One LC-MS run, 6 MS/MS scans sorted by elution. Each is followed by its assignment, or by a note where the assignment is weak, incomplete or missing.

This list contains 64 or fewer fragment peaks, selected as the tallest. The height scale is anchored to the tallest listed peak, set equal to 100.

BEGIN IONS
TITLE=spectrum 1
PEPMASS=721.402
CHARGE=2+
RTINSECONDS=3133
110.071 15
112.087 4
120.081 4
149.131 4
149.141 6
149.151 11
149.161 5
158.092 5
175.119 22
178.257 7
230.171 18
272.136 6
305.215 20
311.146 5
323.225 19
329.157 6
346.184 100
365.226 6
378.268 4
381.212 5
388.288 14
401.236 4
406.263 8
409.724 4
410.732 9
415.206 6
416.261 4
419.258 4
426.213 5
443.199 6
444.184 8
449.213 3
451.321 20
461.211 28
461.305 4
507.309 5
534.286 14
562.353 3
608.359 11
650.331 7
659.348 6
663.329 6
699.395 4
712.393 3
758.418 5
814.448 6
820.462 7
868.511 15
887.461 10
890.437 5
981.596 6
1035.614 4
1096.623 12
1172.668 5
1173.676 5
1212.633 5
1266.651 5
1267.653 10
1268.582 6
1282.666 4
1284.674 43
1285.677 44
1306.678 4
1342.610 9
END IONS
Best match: [TMTpro]-TTTIFLN[Deamidated]GNR
ID confidence: very high
Peak annotations: 175.119 -> y1; 346.184 -> y3; 461.211 -> y4; 406.263 -> b1; 507.309 -> b2; 608.359 -> b3; 868.511 -> b5; 981.596 -> b6; 1096.623 -> b7; 158.092 -> y1-NH3; 272.136 -> y2-NH3; 329.157 -> y3-NH3; 443.199 -> y4-H2O; 444.184 -> y4-NH3; 378.268 -> a1; 712.393 -> p-H2O 2+; 112.087 -> imm(R-NH3); 120.081 -> imm(F); 305.215 -> whole tag

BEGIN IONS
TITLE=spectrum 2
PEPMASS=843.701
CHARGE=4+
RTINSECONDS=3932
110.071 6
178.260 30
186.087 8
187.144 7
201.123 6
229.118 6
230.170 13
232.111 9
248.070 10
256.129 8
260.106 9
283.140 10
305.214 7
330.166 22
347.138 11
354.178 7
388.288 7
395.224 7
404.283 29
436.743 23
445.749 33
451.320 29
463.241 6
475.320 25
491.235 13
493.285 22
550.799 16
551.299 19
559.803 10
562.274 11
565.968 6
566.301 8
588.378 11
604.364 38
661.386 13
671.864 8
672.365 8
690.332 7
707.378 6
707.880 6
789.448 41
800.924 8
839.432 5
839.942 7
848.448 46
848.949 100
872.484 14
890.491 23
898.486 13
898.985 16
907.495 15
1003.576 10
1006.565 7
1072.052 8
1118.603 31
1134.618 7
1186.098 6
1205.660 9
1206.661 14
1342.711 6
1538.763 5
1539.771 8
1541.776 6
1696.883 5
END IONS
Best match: [TMTpro]-VAEGQTLDLSC[Carbamidomethyl]VVPGQAHAQVTW[Dioxidation]HK[TMTpro]
ID confidence: high
Peak annotations: 451.320 -> y1; 588.378 -> y2; 907.495 -> y4; 1006.565 -> y5; 1134.618 -> y6; 1205.660 -> y7; 1342.711 -> y8; 671.864 -> y8 2+; 707.378 -> y9 2+; 848.448 -> y12 2+; 565.968 -> y12 3+; 404.283 -> b1; 475.320 -> b2; 604.364 -> b3; 661.386 -> b4; 789.448 -> b5; 890.491 -> b6; 1003.576 -> b7; 1118.603 -> b8; 839.942 -> y12-NH3 2+; 872.484 -> b6-H2O; 186.087 -> internal-GQ; 201.123 -> internal-LS; 229.118 -> internal-LD; 232.111 -> internal-C[Carbamidomethyl]V-CO; 248.070 -> internal-SC[Carbamidomethyl]; 260.106 -> internal-C[Carbamidomethyl]V; 283.140 -> internal-PGQ; 330.166 -> internal-TLD; 347.138 -> internal-SC[Carbamidomethyl]V; 354.178 -> internal-PGQA; 491.235 -> internal-PGQAH; 562.274 -> internal-PGQAHA; 110.071 -> imm(H); 305.214 -> whole tag; 566.301 -> y12 3+ 13C; 672.365 -> y8 2+ 13C; 707.880 -> y9 2+ 13C

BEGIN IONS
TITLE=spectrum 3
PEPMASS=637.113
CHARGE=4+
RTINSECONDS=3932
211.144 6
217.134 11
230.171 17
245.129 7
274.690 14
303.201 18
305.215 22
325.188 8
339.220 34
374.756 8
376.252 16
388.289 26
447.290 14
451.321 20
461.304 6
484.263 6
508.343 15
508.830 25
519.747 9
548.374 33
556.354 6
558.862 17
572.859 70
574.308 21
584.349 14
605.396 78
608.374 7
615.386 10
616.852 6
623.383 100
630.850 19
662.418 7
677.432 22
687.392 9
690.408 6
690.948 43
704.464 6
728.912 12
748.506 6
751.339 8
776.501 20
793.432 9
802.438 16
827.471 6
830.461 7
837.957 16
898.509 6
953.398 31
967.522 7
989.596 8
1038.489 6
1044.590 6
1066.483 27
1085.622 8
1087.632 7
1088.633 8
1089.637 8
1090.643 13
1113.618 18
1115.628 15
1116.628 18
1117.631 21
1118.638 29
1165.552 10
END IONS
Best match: AQDEGHLSDIVPFK[TMTpro]VPGK[TMTpro]
ID confidence: high
Peak annotations: 451.321 -> y1; 508.343 -> y2; 605.396 -> y3; 303.201 -> y3 2+; 704.464 -> y4; 690.948 -> y7 2+; 751.339 -> b7; 953.398 -> b9; 1066.483 -> b10; 1165.552 -> b11; 1038.489 -> a10; 677.432 -> internal-PFK[TMTpro]; 776.501 -> internal-VPFK[TMTpro]; 305.215 -> whole tag

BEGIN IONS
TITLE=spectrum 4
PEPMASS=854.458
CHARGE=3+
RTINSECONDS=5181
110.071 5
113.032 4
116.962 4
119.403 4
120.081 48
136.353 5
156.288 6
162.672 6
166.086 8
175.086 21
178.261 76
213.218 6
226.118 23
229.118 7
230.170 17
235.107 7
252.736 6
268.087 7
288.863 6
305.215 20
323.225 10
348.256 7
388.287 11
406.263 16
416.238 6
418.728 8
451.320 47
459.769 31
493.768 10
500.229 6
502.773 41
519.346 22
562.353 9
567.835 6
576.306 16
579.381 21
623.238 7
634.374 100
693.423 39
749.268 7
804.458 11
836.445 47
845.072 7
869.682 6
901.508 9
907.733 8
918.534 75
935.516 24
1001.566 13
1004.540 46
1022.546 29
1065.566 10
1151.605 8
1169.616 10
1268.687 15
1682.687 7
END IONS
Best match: [TMTpro]-TIDW[Oxidation]VSFVEVM[Oxidation]PQNQK[TMTpro]
ID confidence: high
Peak annotations: 451.320 -> y1; 579.381 -> y2; 693.423 -> y3; 918.534 -> y5; 459.769 -> y5 2+; 1065.566 -> y6; 406.263 -> b1; 519.346 -> b2; 634.374 -> b3; 836.445 -> b4; 935.516 -> b5; 1022.546 -> b6; 1169.616 -> b7; 1268.687 -> b8; 562.353 -> y2-NH3; 804.458 -> y4-NH3; 901.508 -> y5-NH3; 1001.566 -> y6-CH4SO; 1004.540 -> b6-H2O; 1151.605 -> b7-H2O; 226.118 -> internal-PQ; 229.118 -> internal-ID; 235.107 -> internal-SF; 120.081 -> imm(F); 305.215 -> whole tag

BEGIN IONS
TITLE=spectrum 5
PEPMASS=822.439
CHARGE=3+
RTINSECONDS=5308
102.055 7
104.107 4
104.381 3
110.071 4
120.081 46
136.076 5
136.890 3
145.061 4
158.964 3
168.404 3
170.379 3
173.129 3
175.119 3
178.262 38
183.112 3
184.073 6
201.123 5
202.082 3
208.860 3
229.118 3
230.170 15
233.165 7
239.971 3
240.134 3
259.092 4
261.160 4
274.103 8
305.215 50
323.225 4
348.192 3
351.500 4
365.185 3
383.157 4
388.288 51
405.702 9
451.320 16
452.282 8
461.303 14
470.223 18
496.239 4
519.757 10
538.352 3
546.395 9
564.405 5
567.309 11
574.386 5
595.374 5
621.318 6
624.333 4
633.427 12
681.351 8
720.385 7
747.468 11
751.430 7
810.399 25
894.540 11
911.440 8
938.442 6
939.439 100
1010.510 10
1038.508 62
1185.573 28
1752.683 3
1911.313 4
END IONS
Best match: [TMTpro]-FDGGEEVFLSGEFNS[Dehydrated]LK[TMTpro]
ID confidence: high
Peak annotations: 451.320 -> y1; 564.405 -> y2; 633.427 -> y3; 747.468 -> y4; 894.540 -> y5; 452.282 -> b1; 567.309 -> b2; 624.333 -> b3; 681.351 -> b4; 810.399 -> b5; 939.439 -> b6; 1038.508 -> b7; 1185.573 -> b8; 546.395 -> y2-H2O; 911.440 -> a6; 1010.510 -> a7; 145.061 -> internal-SG; 173.129 -> internal-LS-CO; 183.112 -> internal-S[Dehydrated]L; 184.073 -> internal-NS[Dehydrated]; 201.123 -> internal-LS; 229.118 -> internal-EV; 233.165 -> internal-FL-CO; 259.092 -> internal-EE; 261.160 -> internal-FL; 274.103 -> internal-SGE; 348.192 -> internal-FLS; 102.055 -> imm(E); 120.081 -> imm(F); 305.215 -> whole tag

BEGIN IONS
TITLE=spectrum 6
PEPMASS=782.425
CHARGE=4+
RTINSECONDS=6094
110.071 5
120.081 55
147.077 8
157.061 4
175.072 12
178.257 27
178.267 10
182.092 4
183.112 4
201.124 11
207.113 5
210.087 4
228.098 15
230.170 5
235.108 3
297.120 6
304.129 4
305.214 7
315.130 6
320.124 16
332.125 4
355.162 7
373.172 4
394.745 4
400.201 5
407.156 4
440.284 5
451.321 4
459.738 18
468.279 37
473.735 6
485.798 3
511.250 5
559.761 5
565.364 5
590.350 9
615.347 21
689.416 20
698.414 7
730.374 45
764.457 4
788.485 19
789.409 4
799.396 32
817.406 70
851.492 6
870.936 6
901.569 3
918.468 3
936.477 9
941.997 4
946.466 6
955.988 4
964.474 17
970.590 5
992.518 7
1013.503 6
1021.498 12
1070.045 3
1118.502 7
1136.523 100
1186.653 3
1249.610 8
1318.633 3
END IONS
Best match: no reliable match

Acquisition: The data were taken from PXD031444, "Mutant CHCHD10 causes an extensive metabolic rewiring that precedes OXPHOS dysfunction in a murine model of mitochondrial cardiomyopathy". The sample is from Mus musculus. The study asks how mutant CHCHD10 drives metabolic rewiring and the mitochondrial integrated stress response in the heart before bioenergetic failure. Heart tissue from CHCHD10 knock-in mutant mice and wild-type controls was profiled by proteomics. The sample: material: heart. Proteolysis: trypsin. The instrument was Orbitrap Fusion Lumos, and the fragmentation method was HCD.